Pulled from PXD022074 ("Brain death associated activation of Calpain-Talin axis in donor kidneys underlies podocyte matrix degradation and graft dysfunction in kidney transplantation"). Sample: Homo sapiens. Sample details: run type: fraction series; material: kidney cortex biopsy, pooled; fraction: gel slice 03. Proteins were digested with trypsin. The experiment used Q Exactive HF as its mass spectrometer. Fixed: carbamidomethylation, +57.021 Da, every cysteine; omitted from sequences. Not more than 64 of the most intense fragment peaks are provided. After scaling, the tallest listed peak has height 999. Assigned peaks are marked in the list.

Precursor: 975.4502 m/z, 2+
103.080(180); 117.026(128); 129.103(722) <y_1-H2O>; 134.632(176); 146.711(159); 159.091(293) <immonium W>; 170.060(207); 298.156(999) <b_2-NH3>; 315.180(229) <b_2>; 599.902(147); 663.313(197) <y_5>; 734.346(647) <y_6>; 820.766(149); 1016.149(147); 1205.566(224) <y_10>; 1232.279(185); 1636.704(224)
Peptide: WKSDEVDEQVACQEVK
How sure: 0.90
Modifications: only the fixed ones
Molecular formula: C82H128N22O31S
Share of listed intensity explained: 66%
Bond coverage: 4 of 15
Precursor neutral mass: 1948.886 Da
Order not shown by the fragments: W1-K2, S3-V6, D7-V10, C12-K16